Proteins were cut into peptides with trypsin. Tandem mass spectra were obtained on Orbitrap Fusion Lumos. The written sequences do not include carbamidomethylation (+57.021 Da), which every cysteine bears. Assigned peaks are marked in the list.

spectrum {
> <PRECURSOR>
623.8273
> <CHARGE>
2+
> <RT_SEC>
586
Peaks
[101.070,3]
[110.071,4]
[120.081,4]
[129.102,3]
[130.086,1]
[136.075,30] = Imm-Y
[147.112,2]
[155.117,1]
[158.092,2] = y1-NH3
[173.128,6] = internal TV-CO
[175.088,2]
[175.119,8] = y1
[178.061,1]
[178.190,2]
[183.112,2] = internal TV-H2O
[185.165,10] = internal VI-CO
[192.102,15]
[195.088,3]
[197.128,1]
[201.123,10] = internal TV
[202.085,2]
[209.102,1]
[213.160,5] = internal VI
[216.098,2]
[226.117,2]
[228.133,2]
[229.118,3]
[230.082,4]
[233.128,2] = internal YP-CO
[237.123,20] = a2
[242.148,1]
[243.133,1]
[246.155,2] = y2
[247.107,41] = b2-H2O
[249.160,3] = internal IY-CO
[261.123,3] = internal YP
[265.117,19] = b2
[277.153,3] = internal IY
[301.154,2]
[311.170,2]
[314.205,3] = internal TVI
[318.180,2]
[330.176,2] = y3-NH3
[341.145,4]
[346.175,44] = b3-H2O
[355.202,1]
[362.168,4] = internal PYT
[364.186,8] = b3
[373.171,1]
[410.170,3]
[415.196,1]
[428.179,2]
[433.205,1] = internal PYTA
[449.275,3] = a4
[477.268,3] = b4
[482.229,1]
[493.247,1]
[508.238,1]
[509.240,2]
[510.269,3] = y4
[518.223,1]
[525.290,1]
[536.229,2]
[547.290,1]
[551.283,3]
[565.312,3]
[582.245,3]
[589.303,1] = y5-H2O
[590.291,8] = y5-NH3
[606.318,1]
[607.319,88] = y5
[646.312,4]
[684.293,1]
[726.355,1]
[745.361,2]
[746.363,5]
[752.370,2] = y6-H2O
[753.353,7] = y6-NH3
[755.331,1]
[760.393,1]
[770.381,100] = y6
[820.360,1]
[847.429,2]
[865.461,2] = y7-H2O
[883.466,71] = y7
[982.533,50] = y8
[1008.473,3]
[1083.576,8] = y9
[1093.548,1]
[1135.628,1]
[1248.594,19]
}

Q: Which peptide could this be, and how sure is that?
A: YTVIYPYTAR (confidence 99%)

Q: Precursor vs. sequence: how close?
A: The m/z should be 623.8270 in theory, so the error is +0.5 ppm.

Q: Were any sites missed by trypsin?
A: Missed sites: 0.

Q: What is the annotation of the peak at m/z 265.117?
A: m/z: 265.117 | Ion: b2 | Description: the first 2 residues (YT), charge 1+

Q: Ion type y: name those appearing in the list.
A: y1, y2, y4, y5, y6, y7, y8 and y9.